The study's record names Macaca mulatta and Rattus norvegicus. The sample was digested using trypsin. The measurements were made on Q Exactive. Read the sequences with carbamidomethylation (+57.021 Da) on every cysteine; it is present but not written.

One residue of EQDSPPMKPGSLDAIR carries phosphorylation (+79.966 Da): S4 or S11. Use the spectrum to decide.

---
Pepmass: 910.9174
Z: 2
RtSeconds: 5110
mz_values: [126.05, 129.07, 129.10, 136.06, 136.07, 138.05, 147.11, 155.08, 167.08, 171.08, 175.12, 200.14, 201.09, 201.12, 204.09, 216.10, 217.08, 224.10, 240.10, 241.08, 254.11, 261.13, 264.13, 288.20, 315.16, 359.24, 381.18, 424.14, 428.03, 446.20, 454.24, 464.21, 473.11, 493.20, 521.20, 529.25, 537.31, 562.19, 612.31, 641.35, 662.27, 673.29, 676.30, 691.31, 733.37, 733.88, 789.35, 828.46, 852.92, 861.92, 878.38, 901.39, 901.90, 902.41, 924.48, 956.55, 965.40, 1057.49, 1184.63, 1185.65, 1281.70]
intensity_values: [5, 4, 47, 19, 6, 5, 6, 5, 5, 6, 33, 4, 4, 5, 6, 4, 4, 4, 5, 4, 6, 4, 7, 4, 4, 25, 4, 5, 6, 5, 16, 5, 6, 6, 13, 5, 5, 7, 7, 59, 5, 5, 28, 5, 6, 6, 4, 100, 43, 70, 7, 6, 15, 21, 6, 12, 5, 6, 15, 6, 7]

ion(s): y12²⁺ at 641.35, y8 at 828.46 and y11 at 1184.63 | fits: S4 | does not fit: S11. The modification resides on S4; written in full, EQDS(+79.97)PPMKPGSLDAIR.

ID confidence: 0.99
Assigned peaks:
828.46  y8
861.92  precursor-H3PO4²⁺
641.35  y12²⁺
175.12  y1
359.24  y3
902.41  precursor-NH3²⁺
454.24  int(PPMK)
901.90  precursor-H2O²⁺
1184.63  y11
956.55  y9
1281.70  y12
733.37  y14-H3PO4²⁺
240.10  b2-H2O
201.12  int(SL)
155.08  int(PG)
288.20  y2
241.08  b2-NH3